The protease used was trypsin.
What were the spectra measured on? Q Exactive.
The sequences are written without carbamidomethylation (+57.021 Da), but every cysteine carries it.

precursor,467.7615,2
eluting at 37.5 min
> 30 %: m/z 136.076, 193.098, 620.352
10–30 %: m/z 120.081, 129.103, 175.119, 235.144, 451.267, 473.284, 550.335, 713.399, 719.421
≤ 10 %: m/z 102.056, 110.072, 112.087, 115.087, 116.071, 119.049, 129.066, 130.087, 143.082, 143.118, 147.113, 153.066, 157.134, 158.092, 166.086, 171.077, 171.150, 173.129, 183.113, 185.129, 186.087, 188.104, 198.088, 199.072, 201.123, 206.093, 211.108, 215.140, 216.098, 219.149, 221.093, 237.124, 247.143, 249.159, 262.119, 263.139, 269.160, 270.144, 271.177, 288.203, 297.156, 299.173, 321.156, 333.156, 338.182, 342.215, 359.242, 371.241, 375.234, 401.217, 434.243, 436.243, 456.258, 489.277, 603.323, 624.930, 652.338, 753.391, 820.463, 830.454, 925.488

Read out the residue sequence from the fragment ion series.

The precursor at m/z 467.7615 with charge 2+ has a neutral mass of 933.508 Da.

Here is the y series, read from the C-terminus and starting from water plus a proton (19.018):
y1 175.119: +156.101 = R
y2 288.203: +113.084 = L/I
y3 359.242: +71.039 = A
y4 473.284: +114.042 = N
y5 620.352: +147.068 = F
y6 719.421: +99.069 = V
y7 820.463: +101.042 = T
Spacing between the final y ion and MH+: 114.05 = N

The peptide that matches is NTVFNALR, with a calculated mass of 933.503 Da. Caveat: nothing in these steps tells L from I.

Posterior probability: 99%
Interpreted peaks:
112.087 imm. R-NH3
120.081 imm. F
158.092 y1-NH3
175.119 y1
188.104 a2
198.088 b2-H2O
199.072 b2-NH3
216.098 b2
271.177 y2-NH3
288.203 y2
297.156 b3-H2O
299.173 internal NAL
333.156 internal FNA
342.215 y3-NH3
359.242 y3
456.258 y4-NH3
473.284 y4
603.323 y5-NH3
620.352 y5
719.421 y6
820.463 y7